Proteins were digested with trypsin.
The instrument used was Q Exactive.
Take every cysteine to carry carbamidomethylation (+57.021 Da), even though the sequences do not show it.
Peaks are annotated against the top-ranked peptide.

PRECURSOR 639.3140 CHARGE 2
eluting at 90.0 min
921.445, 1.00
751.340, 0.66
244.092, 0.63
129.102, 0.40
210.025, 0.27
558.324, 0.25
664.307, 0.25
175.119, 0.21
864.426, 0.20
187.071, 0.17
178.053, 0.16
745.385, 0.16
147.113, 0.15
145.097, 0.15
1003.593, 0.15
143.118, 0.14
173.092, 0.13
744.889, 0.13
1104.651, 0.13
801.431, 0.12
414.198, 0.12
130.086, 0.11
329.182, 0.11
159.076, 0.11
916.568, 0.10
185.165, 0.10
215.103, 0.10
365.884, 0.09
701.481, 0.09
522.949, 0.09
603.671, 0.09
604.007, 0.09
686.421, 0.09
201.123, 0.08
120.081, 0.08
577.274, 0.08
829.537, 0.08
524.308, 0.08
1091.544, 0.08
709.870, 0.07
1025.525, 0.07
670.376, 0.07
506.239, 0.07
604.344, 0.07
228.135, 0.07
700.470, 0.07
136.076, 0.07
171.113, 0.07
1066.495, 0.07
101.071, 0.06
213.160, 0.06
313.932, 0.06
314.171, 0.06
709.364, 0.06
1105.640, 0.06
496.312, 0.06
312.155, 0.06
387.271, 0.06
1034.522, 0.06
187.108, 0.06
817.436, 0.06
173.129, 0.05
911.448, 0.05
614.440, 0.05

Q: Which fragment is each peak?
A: 175.119 (y1 +R) | 506.239 (y4 +AME) | 577.274 (y5 +A) | 664.307 (y6 +S) | 751.340 (y7 +S) | 864.426 (y8 +L) | 921.445 (y9 +G) | 1034.522 (y10 +L) | 1091.544 (y11 +G) | 187.071 (b2 +DA) | 244.092 (b3 +G) | 414.198 (b5 +LG) | 159.076 (a2) | 143.118 (GL-28 internal) | 171.113 (GL internal) | 173.129 (LS-28 internal) | 201.123 (LS internal) | 228.135 (GLG internal)

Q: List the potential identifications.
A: DAGLGLSSAAMER, probability 99%